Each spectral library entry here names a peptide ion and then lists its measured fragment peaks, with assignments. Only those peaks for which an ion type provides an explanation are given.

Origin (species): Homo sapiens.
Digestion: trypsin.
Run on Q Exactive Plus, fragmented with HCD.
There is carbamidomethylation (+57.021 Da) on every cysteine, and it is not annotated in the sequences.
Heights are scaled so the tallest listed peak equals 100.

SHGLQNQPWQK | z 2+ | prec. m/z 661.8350
110.07 <20> [immonium H]
129.10 <65> [y1-H2O]
130.09 <11> [y1-NH3]
147.11 <19> [y1]
197.10 <22> [a2]
225.10 <100> [b2]
257.16 <19> [y2-H2O]
258.15 <21> [y2-NH3]
275.17 <16> [y2]
282.12 <27> [b3]
395.21 <12> [b4]
523.26 <10> [b5]
541.28 <9> [y4-NH3]
558.30 <49> [y4]
618.32 <12> [y10++]
653.33 <18> [precursor-NH3++]
765.36 <34> [b7]
928.46 <13> [y7]
1048.50 <16> [b9]
1081.54 <10> [y9-NH3]
1098.57 <77> [y9]
ID confidence: 0.99

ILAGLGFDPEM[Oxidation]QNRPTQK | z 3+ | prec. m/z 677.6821
120.08 <7> [immonium F]
129.10 <10> [y1-H2O]
147.11 <10> [y1]
171.11 <6> [internal-GL]
199.18 <100> [a2]
227.18 <59> [b2]
242.15 <16> [internal-LAG]
298.21 <7> [b3]
320.12 <10> [internal-GFD]
327.24 <7> [a4]
355.23 <17> [b4]
473.27 <9> [y4]
590.81 <31> [y10-CH4SO++]
614.30 <10> [y10-NH3++]
622.81 <81> [y10++]
648.32 <7> [y11-CH4SO++]
680.32 <12> [y11++]
750.37 <13> [y13-CH4SO++]
750.86 <14> [y13-CH4SO++ 13C]
753.86 <10> [y12++]
782.36 <52> [y13++]
835.42 <13> [y15-CH4SO++]
838.91 <12> [y14++]
867.42 <30> [y15++]
870.94 <27> [y16-CH4SO++]
894.43 <12> [y16-NH3++]
902.94 <68> [y16++]
959.48 <10> [y17++]
1180.61 <18> [y10-CH4SO]
1244.60 <30> [y10]
1359.62 <8> [y11]
ID confidence: 0.99

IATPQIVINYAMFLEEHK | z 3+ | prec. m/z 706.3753
110.07 <17> [immonium H]
120.08 <38> [immonium F]
129.10 <12> [y1-H2O]
136.08 <96> [immonium Y]
157.13 <46> [a2]
173.09 <13> [internal-AT]
185.13 <100> [b2]
226.12 <67> [internal-PQ]
242.15 <11> [internal-QI]
284.17 <27> [y2]
286.18 <28> [b3]
339.20 <40> [internal-PQI]
438.27 <33> [internal-PQIV]
467.23 <14> [y7++]
542.25 <23> [y4]
551.36 <16> [internal-PQIVI]
611.32 <25> [y15+++]
655.34 <37> [y5]
665.40 <21> [internal-PQIVIN]
802.41 <66> [y6]
916.47 <29> [y15++]
916.97 <38> [y15++ 13C]
932.56 <12> [b9-H2O]
933.44 <77> [y7]
1004.49 <49> [y8]
1167.55 <23> [y9]
1281.60 <43> [y10]
1394.68 <29> [y11]
1493.75 <24> [y12]
1606.84 <14> [y13]
ID confidence: 0.99

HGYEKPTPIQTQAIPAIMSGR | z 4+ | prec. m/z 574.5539
110.07 <7> [immonium H]
141.10 <7> [internal-PA-CO]
169.10 <13> [internal-PA]
230.11 <5> [internal-QT]
319.17 <5> [y3]
366.20 <32> [y7++]
450.21 <13> [y4]
563.30 <18> [y5]
576.30 <12> [b10++]
617.81 <10> [b11-H2O++]
626.82 <9> [b11++]
634.33 <13> [y6]
681.85 <7> [b12-H2O++]
682.34 <7> [b12-NH3++]
690.85 <16> [b12++]
717.36 <11> [b13-H2O++]
717.86 <12> [b13-NH3++]
726.37 <33> [b13++]
731.39 <100> [y7]
832.45 <7> [y16-NH3++]
ID confidence: 0.99